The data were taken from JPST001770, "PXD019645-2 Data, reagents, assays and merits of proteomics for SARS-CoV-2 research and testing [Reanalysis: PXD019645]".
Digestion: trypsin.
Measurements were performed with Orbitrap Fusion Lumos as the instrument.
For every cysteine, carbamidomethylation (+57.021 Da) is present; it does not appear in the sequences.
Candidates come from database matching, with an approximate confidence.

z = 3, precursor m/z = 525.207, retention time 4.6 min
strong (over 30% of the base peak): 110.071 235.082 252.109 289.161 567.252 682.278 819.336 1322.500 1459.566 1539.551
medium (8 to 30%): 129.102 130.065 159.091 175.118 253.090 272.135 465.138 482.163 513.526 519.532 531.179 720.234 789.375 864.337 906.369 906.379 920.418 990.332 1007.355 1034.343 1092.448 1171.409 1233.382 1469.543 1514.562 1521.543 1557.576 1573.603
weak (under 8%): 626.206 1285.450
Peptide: NHDDWSHDYDNR
Chance of being right: 0.99
Modified residues: none
Explained intensity: 70%
Cleavages seen: 9 of 11
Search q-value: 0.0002
Neutral mass: 1572.599 Da
Matched peaks:
mz,ion
110.07,imm(H)
159.09,imm(W)
175.12,y1
235.08,b2-NH3
252.11,b2
253.09,int(HD)
272.14,y2-NH3
289.16,y2
465.14,b4-NH3
482.16,b4
519.53,p-NH3 3+
531.18,int(HDYD)
567.25,y4
682.28,y5
819.34,y6
906.37,y7
990.33,b8-NH3
1007.36,b8
1092.45,y8
1285.45,b10
1322.50,y10
1459.57,y11
1573.60,p